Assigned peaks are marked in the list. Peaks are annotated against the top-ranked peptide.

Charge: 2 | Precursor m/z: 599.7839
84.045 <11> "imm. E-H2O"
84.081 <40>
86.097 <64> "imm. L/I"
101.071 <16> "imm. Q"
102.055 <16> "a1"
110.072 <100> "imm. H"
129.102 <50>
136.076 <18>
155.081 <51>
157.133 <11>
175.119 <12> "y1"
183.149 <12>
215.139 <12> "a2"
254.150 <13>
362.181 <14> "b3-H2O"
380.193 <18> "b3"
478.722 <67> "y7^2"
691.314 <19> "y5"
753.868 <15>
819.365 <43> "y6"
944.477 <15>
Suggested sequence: EIHQDTWNR - near certain
PTMs: none
Mass error: +0.5 ppm
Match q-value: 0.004
Protein: Nematode cuticle collagen N-terminal domain-containing protein (col-140, Q19813)
Position in protein: 46-54
Protein's organism: Caenorhabditis elegans
Precursor neutral mass: 1197.553 Da

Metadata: Sample organism: Caenorhabditis elegans. Young adult worms sonicated in PTS buffer; biotinylated proteins enriched on streptavidin agarose; reduced, alkylated, trypsin digested, detergent removed, C18 desalted. Experimental condition: material: whole animals, neuronal proteins labelled by TurboID; genotype: pan-neuronal pkc-1(A160E) gain of function; pan-neuronal TurboID; time: young adult; extract: streptavidin-enriched proteins, total peptides. Proteins were digested with trypsin. These are HCD spectra acquired on Q Exactive HF.